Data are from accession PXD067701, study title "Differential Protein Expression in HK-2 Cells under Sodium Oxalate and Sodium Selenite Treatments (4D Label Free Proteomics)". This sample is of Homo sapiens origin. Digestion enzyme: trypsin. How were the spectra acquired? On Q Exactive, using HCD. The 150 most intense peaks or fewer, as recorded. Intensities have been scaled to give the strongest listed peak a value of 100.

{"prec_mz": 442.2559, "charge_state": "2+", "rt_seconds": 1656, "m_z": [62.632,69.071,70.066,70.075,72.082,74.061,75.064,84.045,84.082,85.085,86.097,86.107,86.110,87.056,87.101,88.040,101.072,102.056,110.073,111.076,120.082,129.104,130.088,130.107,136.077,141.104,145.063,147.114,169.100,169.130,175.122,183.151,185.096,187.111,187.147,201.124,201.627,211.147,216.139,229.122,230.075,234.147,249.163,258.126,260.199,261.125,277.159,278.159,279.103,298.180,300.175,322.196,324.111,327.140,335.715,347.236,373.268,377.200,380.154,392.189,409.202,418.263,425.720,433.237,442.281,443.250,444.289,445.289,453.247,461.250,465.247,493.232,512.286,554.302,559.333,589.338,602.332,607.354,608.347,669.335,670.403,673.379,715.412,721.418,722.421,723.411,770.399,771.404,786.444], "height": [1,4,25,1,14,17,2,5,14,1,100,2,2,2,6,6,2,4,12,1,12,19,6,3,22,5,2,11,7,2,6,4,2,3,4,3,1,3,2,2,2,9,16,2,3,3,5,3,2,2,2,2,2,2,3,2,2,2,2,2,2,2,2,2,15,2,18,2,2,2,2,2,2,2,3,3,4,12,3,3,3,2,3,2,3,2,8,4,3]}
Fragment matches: 147.114 is y1 +K, 234.147 is y2 +S, 347.236 is y3 +L, 444.289 is y4 +P, 607.354 is y5 +Y, 277.159 is b2 +IY, 129.104 is y1-H2O, 130.088 is y1-NH3, 216.139 is y2-H2O, 589.338 is y5-H2O, 377.200 is y6-NH3++, 249.163 is a2, 183.151 is internal PL-CO, 201.124 is internal LS, 211.147 is internal PL, 298.180 is internal PLS, 327.140 is internal YY, 70.066 is immonium P, 84.082 is immonium K-NH3, 86.097 is immonium L/I, 136.077 is immonium Y, 85.085 is immonium K-NH3 M+1, 130.107 is y1-H2O M+1, 445.289 is y4 M+1
Best match: IYYPLSK (99%)
Modifications: none | Chemical formula: C44H66N8O11 | Error: +13.7 ppm | Cleavages seen: 5 of 6 | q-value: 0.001 | Protein match: Endoplasmic reticulum aminopeptidase 2 (ERAP2, Q6P179) | Protein's organism: Homo sapiens | Specificity: one end was not made by the enzyme | Residues whose order the peaks leave open: I1-Y2